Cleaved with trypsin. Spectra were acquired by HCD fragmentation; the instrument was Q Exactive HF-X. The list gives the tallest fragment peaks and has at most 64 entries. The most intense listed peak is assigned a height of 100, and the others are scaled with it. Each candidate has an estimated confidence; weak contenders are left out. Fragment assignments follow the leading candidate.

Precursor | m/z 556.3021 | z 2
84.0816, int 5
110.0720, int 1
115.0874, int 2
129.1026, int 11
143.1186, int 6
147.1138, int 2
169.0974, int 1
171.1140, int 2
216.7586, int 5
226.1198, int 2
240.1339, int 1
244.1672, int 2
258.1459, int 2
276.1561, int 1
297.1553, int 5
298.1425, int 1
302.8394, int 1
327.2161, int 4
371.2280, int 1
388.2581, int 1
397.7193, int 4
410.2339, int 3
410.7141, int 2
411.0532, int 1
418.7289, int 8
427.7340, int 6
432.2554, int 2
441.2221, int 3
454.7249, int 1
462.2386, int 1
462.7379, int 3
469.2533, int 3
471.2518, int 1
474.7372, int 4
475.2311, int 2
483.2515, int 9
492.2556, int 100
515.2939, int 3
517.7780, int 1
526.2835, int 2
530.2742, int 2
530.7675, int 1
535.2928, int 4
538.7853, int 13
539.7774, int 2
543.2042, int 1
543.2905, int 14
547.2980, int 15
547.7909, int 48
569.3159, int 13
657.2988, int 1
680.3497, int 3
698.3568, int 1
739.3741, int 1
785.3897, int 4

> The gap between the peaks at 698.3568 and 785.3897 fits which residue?
The spacing comes out at 87.0329. That corresponds to serine (S), residue mass 87.0320.

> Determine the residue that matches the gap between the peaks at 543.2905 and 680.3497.
The difference is 137.0592, which corresponds to histidine (H), residue mass 137.0589.

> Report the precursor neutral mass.
1110.590 Da, i.e. (m/z − 1.00728) × 2.

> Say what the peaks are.
y(1) +K	147.11
y(2) +E	276.16
y(3) +R	432.26
y(4) +H	569.32
y(5) +E	698.36
y(6) +S	785.39
y(7)++ +R	471.25
b(2) +GL	171.11
b(3) +R	327.22
b(5) +SE	543.29
b(6) +H	680.35
b(7)++ +R	418.73
b(8)++ +E	483.25
y(1)-H2O	129.10
y(2)-H2O	258.15
y(7)-H2O++	462.24
y(7)-NH3++	462.74
b(8)-NH3++	474.74
a(2)	143.12
a(5)	515.29
precursor-H2O++	547.30
precursor-NH3++	547.79
immonium K-NH3	84.08
immonium H	110.07

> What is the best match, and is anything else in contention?
GLRSEHREK
Reliability: firm
Competing matches: none in contention

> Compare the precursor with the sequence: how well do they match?
The theoretical value, m/z 556.3020, yields a relative error of +0.2 ppm.

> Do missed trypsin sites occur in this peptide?
2 left uncut: after R3 and R7.

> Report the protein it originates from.
Dihydrolipoyllysine-residue succinyltransferase component of 2-oxoglutarate dehydrogenase complex, mitochondrial (Dlst, Q9D2G2), residues 219 to 227.